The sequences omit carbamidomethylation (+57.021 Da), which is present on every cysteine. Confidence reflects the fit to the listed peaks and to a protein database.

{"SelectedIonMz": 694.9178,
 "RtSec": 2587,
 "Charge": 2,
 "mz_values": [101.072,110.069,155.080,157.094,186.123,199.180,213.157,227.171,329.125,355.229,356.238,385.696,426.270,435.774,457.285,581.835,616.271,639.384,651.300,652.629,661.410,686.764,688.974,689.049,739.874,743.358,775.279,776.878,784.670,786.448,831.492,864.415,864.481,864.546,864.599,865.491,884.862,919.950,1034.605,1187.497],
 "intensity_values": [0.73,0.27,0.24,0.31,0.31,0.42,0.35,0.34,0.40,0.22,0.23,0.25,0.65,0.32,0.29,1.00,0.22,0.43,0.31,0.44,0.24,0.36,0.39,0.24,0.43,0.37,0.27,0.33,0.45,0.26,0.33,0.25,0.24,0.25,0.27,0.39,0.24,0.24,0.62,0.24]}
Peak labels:
mz,ion
101.07,Q immonium
199.18,a2
355.23,b3
426.27,b4
581.84,y10^2+
639.38,b6
786.45,b7
864.48,y7
865.49,b8-H2O
1034.61,y9
Peptide matches:
1. ILQAVNFPFLVK, very strong, 99%
Modified residues: none; Chemical formula: C69H109N15O15; Error: -1.2 ppm; Share of listed intensity explained: 35%; Bond coverage: 6 of 11; From protein: cAMP-dependent protein kinase catalytic subunit alpha (PRKACA, P17612); Measured neutral mass: 1387.821 Da; Residues whose order the peaks leave open: P8-K12

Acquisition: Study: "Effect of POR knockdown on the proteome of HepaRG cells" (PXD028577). Sampled organism(s): Homo sapiens. Sample conditions: strain: HepaRG; material: differentiated HepaRG cells. Digestion enzyme: trypsin. The instrument was 6550 iFunnel Q-TOF LC/MS.